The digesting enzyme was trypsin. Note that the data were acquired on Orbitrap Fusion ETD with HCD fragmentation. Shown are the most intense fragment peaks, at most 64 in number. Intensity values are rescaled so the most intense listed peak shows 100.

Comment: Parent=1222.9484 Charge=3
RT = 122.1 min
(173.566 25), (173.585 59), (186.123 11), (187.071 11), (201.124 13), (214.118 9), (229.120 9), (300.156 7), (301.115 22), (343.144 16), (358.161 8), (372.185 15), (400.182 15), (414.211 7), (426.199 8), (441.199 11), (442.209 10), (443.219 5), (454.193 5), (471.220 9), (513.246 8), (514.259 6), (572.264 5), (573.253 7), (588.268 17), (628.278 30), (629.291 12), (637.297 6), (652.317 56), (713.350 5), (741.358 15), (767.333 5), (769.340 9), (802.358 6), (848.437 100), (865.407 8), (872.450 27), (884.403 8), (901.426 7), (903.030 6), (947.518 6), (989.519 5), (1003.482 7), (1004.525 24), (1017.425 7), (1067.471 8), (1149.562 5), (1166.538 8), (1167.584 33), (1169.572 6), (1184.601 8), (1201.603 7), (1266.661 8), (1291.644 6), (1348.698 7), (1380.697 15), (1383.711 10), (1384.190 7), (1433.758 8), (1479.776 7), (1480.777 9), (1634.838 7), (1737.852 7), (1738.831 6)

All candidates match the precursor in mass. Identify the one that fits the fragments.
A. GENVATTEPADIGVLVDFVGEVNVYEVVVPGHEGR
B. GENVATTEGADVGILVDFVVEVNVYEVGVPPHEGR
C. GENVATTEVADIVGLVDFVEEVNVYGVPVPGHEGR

C = GENVATTEVADIVGLVDFVEEVNVYGVPVPGHEGR.

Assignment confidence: 0.99
Identified fragments: 186.12 = int NV-CO | 187.07 = b2 | 201.12 = int EV-CO | 214.12 = int NV | 229.12 = int EV | 300.16 = int EVA | 301.12 = b3 | 358.16 = int VEE | 372.19 = a4 | 400.18 = b4 | 454.19 = b5-NH3 | 471.22 = b5 | 572.26 = b6 | 652.32 = y6 | 802.36 = b8 | 848.44 = y8 | 884.40 = b9-NH3 | 901.43 = b9 | 1004.53 = y10 | 1167.58 = y11 | 1184.60 = y22²⁺ | 1266.66 = y12 | 1380.70 = y13 | 1383.71 = y26²⁺ | 1479.78 = y14 | 1480.78 = y14+i | 1737.85 = y16